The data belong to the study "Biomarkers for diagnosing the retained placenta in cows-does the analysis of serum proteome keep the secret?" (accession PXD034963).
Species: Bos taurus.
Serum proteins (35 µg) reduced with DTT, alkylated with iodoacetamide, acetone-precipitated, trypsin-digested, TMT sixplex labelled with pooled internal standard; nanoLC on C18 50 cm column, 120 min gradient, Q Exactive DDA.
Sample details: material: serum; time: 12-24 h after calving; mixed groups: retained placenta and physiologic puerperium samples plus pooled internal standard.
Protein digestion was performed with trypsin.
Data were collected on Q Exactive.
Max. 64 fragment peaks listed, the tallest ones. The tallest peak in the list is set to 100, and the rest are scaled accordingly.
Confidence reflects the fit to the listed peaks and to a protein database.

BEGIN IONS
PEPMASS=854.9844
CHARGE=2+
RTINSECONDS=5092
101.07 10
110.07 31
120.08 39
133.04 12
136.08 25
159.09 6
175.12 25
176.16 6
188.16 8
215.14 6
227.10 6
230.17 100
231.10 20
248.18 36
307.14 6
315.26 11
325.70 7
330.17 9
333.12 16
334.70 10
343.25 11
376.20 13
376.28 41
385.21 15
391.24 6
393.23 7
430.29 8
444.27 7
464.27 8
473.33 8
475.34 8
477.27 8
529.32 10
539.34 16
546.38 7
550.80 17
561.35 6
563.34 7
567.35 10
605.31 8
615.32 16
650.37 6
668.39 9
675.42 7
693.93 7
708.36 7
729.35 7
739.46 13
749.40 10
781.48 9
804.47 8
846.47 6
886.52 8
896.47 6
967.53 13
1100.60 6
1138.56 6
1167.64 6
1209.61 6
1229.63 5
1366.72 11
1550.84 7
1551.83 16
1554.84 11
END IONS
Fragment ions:
y1 +R	175.12
y12	1366.72
b1 +[TMT6plex]-L	343.25
b3 +GE	529.32
b5 +YG	749.40
b6 +F	896.47
b9 +QNA	1209.61
y6-17^2+	334.70
a1	315.26
precursor-17^2+	846.47
imm Q	101.07
imm F	120.08
imm Y	136.08
intact tag	230.17
Ranking:
#1 [TMT6plex]-LGEYGFQNALIVR: 0.99
Elemental formula: C76[13C]4H126N19[15N]O21
Theoretical neutral mass: 1707.9511 Da
Precursor error: +1.8 ppm
Matched intensity: 34%
From protein: Albumin (ALB, P02769)
Position in protein: 421-433
Species: Bos taurus
Observed mass: 1707.954 Da